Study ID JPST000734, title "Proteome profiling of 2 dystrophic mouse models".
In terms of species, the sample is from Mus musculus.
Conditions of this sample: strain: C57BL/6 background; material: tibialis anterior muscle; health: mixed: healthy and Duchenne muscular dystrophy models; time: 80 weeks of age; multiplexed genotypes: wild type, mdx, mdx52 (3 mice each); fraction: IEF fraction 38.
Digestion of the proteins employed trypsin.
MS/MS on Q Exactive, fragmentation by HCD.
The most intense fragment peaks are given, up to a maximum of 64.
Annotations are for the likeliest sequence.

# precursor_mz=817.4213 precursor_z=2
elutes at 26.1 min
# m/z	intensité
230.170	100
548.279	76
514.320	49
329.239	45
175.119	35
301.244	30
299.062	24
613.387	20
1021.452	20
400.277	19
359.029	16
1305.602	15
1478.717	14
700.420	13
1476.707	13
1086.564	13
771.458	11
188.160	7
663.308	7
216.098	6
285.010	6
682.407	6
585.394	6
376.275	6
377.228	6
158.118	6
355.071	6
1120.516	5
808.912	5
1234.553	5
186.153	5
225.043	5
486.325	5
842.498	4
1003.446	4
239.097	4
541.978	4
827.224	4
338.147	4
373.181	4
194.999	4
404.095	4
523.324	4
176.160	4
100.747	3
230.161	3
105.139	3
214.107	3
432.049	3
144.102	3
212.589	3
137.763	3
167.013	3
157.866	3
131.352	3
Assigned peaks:
y1 175.119
y5 548.279
y6 663.308
y10 1021.452
y11 1120.516
y13 1305.602
b1 329.239
b2 400.277
b3 514.320
b4 613.387
b5 700.420
b6 771.458
b7 842.498
b9 1086.564
y3-NH3 373.181
y10-H2O 1003.446
b5-H2O 682.407
a1 301.244
a3 486.325
a4 585.394
precursor-NH3++ 808.912
int SQ 216.098
tag ion 230.170
Rank 1: (+229.16)-VANVSAAEDSASQR - 99%
PTMs: a TMT 6/10/11-plex tag on the N-terminus | Cleavages seen: 10 of 13 | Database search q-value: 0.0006